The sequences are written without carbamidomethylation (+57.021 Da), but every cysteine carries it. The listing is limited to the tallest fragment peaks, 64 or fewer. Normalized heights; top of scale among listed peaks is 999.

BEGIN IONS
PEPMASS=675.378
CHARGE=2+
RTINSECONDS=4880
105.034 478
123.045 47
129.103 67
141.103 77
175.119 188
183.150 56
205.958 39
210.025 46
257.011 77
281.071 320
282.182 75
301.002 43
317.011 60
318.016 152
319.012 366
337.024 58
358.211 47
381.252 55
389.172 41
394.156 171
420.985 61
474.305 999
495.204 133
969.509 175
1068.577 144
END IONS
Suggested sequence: APIVYDATMLKK [60%]
Observed mass: 1348.741 Da
Assignments: y(1)-H2O at 129.103; a(2) at 141.103; b(3) at 282.182; b(4) at 381.252; y(8) at 969.509; y(9) at 1068.577

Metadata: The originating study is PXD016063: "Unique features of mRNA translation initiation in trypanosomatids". Organisms in this study: Leishmania tarentolae and Trypanosoma cruzi strain CL Brener. The protease here was trypsin. The spectra were recorded on Q Exactive.